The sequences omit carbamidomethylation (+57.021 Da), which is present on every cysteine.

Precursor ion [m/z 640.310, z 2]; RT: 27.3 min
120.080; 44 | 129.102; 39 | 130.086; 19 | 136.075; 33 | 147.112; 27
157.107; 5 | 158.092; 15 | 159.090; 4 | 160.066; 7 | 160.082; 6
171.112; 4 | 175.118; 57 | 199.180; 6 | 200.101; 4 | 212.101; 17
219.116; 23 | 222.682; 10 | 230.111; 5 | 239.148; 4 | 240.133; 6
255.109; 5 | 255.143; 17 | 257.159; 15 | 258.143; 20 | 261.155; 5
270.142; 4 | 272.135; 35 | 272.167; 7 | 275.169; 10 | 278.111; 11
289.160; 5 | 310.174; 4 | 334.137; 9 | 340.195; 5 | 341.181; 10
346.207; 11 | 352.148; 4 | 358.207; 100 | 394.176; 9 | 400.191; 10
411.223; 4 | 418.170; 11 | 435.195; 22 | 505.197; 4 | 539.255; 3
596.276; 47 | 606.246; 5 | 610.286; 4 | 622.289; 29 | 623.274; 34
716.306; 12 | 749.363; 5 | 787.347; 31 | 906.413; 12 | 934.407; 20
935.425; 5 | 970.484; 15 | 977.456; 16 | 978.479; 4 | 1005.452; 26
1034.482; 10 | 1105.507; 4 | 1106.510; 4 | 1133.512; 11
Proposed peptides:
1) RQDMANAFAQK, 98%
Explained intensity: 35%; Backbone bonds with an ion: 6 of 10; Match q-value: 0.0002; Measured neutral mass: 1278.605 Da
Assignments: {"120.080": "imm F", "129.102": "y1-H2O", "130.086": "y1-NH3", "147.112": "y1", "257.159": "y2-H2O", "258.143": "y2-NH3", "275.169": "y2", "346.207": "y3", "394.176": "b7^2+", "400.191": "b3", "716.306": "b6", "787.347": "b7", "906.413": "a8", "934.407": "b8", "977.456": "y9-H2O", "1005.452": "b9", "1105.507": "y10-H2O", "1106.510": "y10-H2O isotope", "1133.512": "b10"}

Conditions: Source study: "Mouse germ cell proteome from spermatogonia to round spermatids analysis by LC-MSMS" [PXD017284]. Species sampled: Mus musculus. Sample conditions: material: male germ cells; fraction: fraction 3. The digestion used trypsin. Data were collected with HCD fragmentation on Q Exactive HF.